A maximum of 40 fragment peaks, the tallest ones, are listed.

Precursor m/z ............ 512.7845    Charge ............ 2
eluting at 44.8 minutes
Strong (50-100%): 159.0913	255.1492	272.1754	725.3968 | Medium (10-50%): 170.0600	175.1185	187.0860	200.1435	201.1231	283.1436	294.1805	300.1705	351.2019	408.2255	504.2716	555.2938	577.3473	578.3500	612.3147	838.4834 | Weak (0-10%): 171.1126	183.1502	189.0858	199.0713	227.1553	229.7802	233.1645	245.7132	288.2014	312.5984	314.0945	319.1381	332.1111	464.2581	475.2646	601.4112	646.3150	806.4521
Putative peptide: WLLGFGGFK [0.99]
Modifications: none
Calculated mass: 1023.5542 Da
Precursor error: +0.3 ppm
Explained intensity: 57%
Precursor neutral mass: 1023.554 Da
Peak annotations:
294.18 → y2 +FK
351.20 → y3 +G
408.23 → y4 +G
555.29 → y5 +F
612.31 → y6 +G
725.40 → y7 +L
838.48 → y8 +L
300.17 → b2 +WL
272.18 → a2
504.27 → prec-NH3²⁺
171.11 → int(LG)
319.14 → int(GFGG)
159.09 → immonium W

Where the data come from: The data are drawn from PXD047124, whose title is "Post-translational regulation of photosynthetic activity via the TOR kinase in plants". Source organism: Nicotiana benthamiana. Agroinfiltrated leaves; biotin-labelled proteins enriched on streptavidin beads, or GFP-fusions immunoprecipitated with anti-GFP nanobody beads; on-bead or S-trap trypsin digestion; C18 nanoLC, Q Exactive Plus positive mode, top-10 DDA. The proteins were cleaved with trypsin. Dissociation method: HCD.